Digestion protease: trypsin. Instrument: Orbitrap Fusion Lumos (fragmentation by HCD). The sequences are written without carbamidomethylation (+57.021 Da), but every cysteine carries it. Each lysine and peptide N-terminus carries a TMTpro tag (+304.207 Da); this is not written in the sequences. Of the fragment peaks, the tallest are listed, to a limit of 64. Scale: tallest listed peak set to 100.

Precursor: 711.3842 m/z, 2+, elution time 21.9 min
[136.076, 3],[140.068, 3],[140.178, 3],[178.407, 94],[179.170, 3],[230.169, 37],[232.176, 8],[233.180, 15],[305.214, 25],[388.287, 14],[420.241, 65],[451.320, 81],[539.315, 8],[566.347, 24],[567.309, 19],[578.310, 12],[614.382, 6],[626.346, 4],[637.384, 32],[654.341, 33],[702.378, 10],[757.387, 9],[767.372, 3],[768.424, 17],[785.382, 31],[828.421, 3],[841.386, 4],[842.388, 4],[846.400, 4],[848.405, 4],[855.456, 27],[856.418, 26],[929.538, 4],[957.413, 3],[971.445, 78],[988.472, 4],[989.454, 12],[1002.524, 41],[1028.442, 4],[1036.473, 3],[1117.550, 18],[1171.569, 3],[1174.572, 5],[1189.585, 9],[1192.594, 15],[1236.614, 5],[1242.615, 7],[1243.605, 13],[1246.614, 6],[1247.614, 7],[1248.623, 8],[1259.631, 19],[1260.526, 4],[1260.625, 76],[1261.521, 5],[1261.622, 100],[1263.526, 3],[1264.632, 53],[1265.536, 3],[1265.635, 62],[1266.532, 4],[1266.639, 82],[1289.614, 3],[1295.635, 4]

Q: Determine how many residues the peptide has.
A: 7 residues.

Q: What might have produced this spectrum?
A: DFSMADK (prob. 99%)

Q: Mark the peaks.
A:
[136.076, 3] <n/a>,[140.068, 3] <n/a>,[140.178, 3] <n/a>,[178.407, 94] <n/a>,[179.170, 3] <n/a>,[230.169, 37] <n/a>,[232.176, 8] <n/a>,[233.180, 15] <n/a>,[305.214, 25] <whole tag>,[388.287, 14] <n/a>,[420.241, 65] <b1>,[451.320, 81] <y1>,[539.315, 8] <a2>,[566.347, 24] <y2>,[567.309, 19] <b2>,[578.310, 12] <n/a>,[614.382, 6] <n/a>,[626.346, 4] <a3>,[637.384, 32] <y3>,[654.341, 33] <b3>,[702.378, 10] <p-H2O²⁺>,[757.387, 9] <a4>,[767.372, 3] <b4-H2O>,[768.424, 17] <y4>,[785.382, 31] <b4>,[828.421, 3] <a5>,[841.386, 4] <n/a>,[842.388, 4] <n/a>,[846.400, 4] <n/a>,[848.405, 4] <n/a>,[855.456, 27] <y5>,[856.418, 26] <b5>,[929.538, 4] <n/a>,[957.413, 3] <n/a>,[971.445, 78] <b6>,[988.472, 4] <n/a>,[989.454, 12] <n/a>,[1002.524, 41] <y6>,[1028.442, 4] <n/a>,[1036.473, 3] <n/a>,[1117.550, 18] <n/a>,[1171.569, 3] <n/a>,[1174.572, 5] <n/a>,[1189.585, 9] <n/a>,[1192.594, 15] <n/a>,[1236.614, 5] <n/a>,[1242.615, 7] <n/a>,[1243.605, 13] <n/a>,[1246.614, 6] <n/a>,[1247.614, 7] <n/a>,[1248.623, 8] <n/a>,[1259.631, 19] <n/a>,[1260.526, 4] <n/a>,[1260.625, 76] <n/a>,[1261.521, 5] <n/a>,[1261.622, 100] <n/a>,[1263.526, 3] <n/a>,[1264.632, 53] <n/a>,[1265.536, 3] <n/a>,[1265.635, 62] <n/a>,[1266.532, 4] <n/a>,[1266.639, 82] <n/a>,[1289.614, 3] <n/a>,[1295.635, 4] <n/a>

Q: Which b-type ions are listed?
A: b1, b2, b3, b4, b5 and b6.

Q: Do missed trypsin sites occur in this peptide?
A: Zero missed sites.

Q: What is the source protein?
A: Coatomer subunit beta' (COPB2, P35606), residues 602 to 608.

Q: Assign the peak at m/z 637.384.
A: You are looking at y3 at m/z 637.384, which corresponds to the last 3 residues (ADK), charge 1+.